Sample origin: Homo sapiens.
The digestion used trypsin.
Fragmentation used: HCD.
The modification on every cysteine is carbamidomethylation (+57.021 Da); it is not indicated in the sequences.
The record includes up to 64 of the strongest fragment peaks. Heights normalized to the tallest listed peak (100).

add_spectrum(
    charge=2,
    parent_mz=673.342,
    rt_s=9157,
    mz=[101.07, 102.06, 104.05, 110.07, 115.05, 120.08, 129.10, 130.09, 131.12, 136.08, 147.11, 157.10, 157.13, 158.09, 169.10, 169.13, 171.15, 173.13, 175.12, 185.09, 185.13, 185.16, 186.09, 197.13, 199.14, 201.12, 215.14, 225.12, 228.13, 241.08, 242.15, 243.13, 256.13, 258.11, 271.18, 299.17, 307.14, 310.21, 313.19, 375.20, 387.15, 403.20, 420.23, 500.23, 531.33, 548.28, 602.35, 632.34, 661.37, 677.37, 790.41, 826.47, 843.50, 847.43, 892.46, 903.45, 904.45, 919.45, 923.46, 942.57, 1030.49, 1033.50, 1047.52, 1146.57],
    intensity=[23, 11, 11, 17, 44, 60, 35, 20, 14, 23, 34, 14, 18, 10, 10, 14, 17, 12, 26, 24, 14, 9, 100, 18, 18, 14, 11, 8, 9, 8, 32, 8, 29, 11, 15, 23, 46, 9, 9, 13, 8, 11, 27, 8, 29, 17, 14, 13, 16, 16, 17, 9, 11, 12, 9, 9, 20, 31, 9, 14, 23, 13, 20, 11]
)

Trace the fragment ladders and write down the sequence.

A precursor at m/z 673.342 with charge 2+ means a neutral mass of 1344.669 Da.

y ladder, read from the C-terminal end, beginning with water plus a proton (19.018):
y1 147.11: +128.09 = K
y2 307.14: +160.03 = C(+57.02)
y3 420.23: +113.09 = L/I
y4 548.28: +128.05 = Q
y5 661.37: +113.09 = L/I
y6 790.41: +129.04 = E
y7 919.45: +129.04 = E
y8 1047.52: +128.07 = Q
How far from the last y ion to MH+? 298.16 = an unassigned stretch

b-ion series, N-terminus onward, starting at 1.007 (a proton):
b? 115.05: +114.04 = perhaps N, or G + G
b? 186.09: +71.04 = A
b? 299.17: +113.08 = L/I

Combined: <gap 114.04>ALQEELQLCK. These steps give only the mass of each gap. Leu and Ile weigh the same, so both are written L.

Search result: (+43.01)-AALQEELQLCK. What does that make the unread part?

The gap of 114.04 is (+43.01)-A, calculated 114.043.
Its calculated mass is 1344.671 Da, and the precursor gives 1344.669.

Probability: 0.99
Fragment assignments: 147.11 (y1); 307.14 (y2); 420.23 (y3); 548.28 (y4); 661.37 (y5); 790.41 (y6); 919.45 (y7); 1047.52 (y8); 115.05 (b1); 186.09 (b2); 299.17 (b3); 129.10 (y1-H2O); 130.09 (y1-NH3); 403.20 (y3-NH3); 1030.49 (y8-NH3); 158.09 (a2); 271.18 (a3); 313.19 (int. ALQ); 387.15 (int. QEE); 101.07 (imm Q); 102.06 (imm E)